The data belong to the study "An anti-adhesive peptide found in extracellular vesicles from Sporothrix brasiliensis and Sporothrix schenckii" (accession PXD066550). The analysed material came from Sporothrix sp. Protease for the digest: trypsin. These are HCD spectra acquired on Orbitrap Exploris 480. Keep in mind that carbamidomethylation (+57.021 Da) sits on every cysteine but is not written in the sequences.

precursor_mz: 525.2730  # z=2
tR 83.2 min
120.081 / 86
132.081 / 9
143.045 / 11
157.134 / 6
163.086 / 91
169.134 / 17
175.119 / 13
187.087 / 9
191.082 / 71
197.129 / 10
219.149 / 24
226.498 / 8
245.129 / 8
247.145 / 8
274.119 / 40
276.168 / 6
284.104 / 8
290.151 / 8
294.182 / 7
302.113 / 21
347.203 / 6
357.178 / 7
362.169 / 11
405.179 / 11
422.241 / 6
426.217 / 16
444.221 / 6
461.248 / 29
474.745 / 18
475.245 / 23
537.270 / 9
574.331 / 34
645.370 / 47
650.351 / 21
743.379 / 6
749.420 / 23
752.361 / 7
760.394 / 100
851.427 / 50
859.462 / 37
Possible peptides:
  (carb)-FVDALNATR	fairly high
Modified residues: carbamylation on the N-terminus; Theoretical neutral mass: 1048.5302 Da; Precursor error: +1.2 ppm; Cleavages seen: 8 of 8; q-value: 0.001; Precursor neutral mass: 1048.531 Da; Order taken from the database: none
Peaks accounted for:
* 175.119 = y1
* 276.168 = y2
* 347.203 = y3
* 461.248 = y4
* 574.331 = y5
* 645.370 = y6
* 760.394 = y7
* 859.462 = y8
* 191.082 = b1
* 290.151 = b2
* 405.179 = b3
* 444.221 = y4-NH3
* 743.379 = y7-NH3
* 163.086 = a1
* 120.081 = imm F